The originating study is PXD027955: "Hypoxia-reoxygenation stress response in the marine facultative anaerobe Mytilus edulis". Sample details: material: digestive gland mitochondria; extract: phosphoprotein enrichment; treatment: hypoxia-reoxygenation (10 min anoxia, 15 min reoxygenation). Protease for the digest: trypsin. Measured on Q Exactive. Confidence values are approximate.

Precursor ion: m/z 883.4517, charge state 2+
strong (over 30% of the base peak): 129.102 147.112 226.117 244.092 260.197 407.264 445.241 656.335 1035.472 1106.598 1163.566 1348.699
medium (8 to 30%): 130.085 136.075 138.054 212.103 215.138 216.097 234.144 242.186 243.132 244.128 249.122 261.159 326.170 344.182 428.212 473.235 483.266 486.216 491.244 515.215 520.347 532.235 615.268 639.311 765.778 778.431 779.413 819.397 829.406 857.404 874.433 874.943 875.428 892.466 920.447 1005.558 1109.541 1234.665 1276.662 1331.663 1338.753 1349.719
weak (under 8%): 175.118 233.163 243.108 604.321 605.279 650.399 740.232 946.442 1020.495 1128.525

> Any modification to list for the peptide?
No reportable modification.

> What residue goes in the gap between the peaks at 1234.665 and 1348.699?
Difference 114.034, in line with asparagine (N) (residue mass 114.043).

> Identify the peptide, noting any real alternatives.
#1 SSDKNQTLNEELFLK, 0.99

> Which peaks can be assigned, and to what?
{"129.102": "y1-H2O", "1106.598": "y9", "1348.699": "y11", "147.112": "y1", "260.197": "y2", "407.264": "y3", "532.235": "b5", "130.085": "y1-NH3", "874.943": "precursor-NH3^2", "1234.665": "y10", "520.347": "y4", "892.466": "y7", "1005.558": "y8", "615.268": "b11-NH3^2", "242.186": "y2-H2O", "857.404": "b8-NH3", "486.216": "internal LNEE", "778.431": "y6"}

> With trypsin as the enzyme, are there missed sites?
It contains 1, located after K4.

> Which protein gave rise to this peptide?
FERMT2 (MEDL_4522, A0A8S3PYD6), residues 652 to 666.

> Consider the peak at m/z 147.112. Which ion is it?
That's y1 at m/z 147.112, in other words the last residue (K), charge 1+.